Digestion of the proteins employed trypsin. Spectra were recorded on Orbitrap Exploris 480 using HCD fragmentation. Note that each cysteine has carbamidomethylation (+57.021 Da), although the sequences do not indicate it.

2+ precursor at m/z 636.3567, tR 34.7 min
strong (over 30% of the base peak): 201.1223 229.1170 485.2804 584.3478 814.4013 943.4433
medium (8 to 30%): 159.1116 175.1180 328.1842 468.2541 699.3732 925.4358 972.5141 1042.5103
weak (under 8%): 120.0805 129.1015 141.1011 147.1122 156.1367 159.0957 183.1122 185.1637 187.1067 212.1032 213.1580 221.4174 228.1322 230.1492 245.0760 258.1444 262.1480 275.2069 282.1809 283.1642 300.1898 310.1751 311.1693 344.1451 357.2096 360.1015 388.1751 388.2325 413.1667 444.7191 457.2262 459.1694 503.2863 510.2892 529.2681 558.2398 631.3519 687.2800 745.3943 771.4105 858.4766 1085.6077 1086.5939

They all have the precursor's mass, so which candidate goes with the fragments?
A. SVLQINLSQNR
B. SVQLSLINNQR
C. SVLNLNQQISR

Candidate C: SVLNLNQQISR. Per candidate, the matched b and y ions number 5 for A, 3 for B and 10 for C.

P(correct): 99%
Annotated peaks: 175.1180 -> y1, 262.1480 -> y2, 503.2863 -> y4, 631.3519 -> y5, 745.3943 -> y6, 858.4766 -> y7, 972.5141 -> y8, 1085.6077 -> y9, 187.1067 -> b2, 300.1898 -> b3, 485.2804 -> y4-H2O, 282.1809 -> b3-H2O, 510.2892 -> b5-NH3, 159.1116 -> a2